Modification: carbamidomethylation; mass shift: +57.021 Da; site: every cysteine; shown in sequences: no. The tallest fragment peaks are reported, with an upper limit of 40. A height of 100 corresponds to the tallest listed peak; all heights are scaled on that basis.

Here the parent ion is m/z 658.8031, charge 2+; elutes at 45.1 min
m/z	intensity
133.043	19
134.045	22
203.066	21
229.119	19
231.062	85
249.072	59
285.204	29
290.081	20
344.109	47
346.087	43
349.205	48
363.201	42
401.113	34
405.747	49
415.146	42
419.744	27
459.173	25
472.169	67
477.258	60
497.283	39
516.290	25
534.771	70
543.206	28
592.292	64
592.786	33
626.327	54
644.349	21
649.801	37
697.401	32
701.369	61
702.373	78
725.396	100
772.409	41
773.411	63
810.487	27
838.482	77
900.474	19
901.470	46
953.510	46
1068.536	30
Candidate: RKPDEVLDDDD
Estimated confidence: very strong
Alternatives: n/a
Modified residues: none; Bond coverage: 8 of 10; Source protein: Basigin (BSG, P17790); Residues: 354-364; Species: Gallus gallus
Fragment matches: 134.045 y1, 229.119 int(EV), 231.062 y2-H2O, 249.072 y2, 285.204 b2, 346.087 y3-H2O, 363.201 b6^2+, 419.744 b7^2+, 459.173 int(LDDD), 477.258 b8^2+, 497.283 b4, 534.771 b9^2+, 626.327 b5, 649.801 p-H2O^2+, 697.401 a6, 725.396 b6, 810.487 a7, 838.482 b7, 953.510 b8, 1068.536 b9

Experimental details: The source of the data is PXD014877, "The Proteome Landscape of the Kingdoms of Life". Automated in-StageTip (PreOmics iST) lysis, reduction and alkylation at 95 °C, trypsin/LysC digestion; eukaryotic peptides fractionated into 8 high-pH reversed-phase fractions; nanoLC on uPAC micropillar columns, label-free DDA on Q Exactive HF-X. The sample: organism: Gallus gallus; fraction: high-pH fraction 7. The protease here was trypsin. Acquired with HCD fragmentation.